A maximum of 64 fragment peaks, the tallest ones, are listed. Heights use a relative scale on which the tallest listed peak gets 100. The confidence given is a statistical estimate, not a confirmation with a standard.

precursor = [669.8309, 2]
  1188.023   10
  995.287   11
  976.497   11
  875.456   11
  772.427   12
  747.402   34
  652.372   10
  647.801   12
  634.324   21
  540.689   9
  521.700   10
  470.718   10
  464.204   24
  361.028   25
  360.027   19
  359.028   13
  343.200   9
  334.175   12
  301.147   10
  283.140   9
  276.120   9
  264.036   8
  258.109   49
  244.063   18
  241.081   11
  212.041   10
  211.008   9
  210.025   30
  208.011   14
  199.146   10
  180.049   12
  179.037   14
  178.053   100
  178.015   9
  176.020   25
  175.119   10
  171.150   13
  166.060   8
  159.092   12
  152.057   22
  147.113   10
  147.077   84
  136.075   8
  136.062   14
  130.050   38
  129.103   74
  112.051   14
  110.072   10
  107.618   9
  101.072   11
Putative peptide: DGKYGLIQTSEQ - 0.99
Calculated monoisotopic mass: 1337.6463 Da | Explained intensity: 36% | Bonds covered: 7 of 11 | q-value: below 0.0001 | From protein: Ribosome hibernation promotion factor (hpf, Q99VM3) | Protein positions: 179-190 | Taxon: Staphylococcus aureus | Neutral mass: 1337.647 Da
Fragment annotation:
mz,ion
101.072,imm. Q
130.050,y1-17
136.075,imm. Y
147.077,y1
258.109,y2-18
276.120,y2
283.140,b3-18
301.147,b3
334.175,internal YGL
343.200,internal IQT
464.204,y4
634.324,b6
747.402,b7
875.456,b8
976.497,b9

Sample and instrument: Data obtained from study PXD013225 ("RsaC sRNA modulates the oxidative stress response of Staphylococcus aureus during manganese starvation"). The analysed material came from Staphylococcus aureus. Sample conditions: material: cytoplasmic proteins; method: label-free nanoLC-MS/MS. The enzyme used for digestion was trypsin.